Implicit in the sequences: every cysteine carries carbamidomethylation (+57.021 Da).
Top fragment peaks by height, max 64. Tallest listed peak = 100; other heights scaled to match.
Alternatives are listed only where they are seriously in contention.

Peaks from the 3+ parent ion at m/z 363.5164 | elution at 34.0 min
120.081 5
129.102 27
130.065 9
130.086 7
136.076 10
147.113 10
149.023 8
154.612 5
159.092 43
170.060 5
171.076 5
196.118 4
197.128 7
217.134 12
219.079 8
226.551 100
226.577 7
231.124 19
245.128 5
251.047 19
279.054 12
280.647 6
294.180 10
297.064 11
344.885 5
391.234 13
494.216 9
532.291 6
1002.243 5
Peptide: DMKHWPFK
Certainty: probable
Close rivals: -
Mods: none | Formula: C52H73N13O11S | Theoretical neutral mass: 1087.5273 Da | Precursor error: +0.0 ppm | Share of listed intensity explained: 36% | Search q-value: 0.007
Peaks accounted for: F immonium at 120.081 | y1-H2O at 129.102 | y1-NH3 at 130.086 | y1 at 147.113 | W immonium at 159.092 | y3++ at 196.118 | a2 at 219.079 | y4-NH3++ at 280.647 | y2 at 294.180 | y3 at 391.234 | b4-H2O at 494.216

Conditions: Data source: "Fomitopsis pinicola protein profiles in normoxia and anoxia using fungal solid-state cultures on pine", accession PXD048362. Sample species: Fomitopsis pinicola. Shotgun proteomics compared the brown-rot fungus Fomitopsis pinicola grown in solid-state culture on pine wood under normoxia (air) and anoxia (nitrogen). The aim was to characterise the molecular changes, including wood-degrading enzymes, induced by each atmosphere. Proteins were subjected to digestion with trypsin. Source instrument: Orbitrap Exploris 480.